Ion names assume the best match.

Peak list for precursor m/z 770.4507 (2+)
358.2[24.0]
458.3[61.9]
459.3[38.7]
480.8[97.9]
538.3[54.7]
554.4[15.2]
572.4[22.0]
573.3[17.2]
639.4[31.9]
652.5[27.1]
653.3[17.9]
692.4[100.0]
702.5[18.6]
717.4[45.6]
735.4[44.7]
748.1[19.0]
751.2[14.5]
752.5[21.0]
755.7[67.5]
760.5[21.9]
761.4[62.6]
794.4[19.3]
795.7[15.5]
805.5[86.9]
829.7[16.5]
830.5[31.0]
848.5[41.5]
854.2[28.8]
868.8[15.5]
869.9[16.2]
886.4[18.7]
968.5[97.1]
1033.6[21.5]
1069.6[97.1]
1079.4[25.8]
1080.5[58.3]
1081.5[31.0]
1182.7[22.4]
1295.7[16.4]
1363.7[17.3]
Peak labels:
- 692.4: y6
- 1069.6: y9
- 968.5: y8
- 805.5: y7
- 761.4: prec-18^2+
- 717.4: b6-18
- 735.4: b6
- 848.5: b7
- 830.5: b7-18
- 358.2: b3
- 1182.7: y10
- 572.4: b5
- 1295.7: y11
- 554.4: b5-18
Proposed sequence: LMLLTYLPTYALK, confident
Molecular formula: C75H122N14O18S
Calculated mass: 1538.8782 Da
Precursor error: +5.6 ppm
Protein: DUF302 domain-containing protein (BAE27_09560, A0A1E7YLN0)
Protein positions: 133-145
Species: Acidithiobacillus caldus
Residues the ladder does not order: L1-M2, P8-K13

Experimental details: The sample comes from Acidithiobacillus caldus. Protease: trypsin. The fragmentation method was CID, and the measurements were made on LTQ Orbitrap Elite. Expect fragment mass errors of up to 0.5 m/z.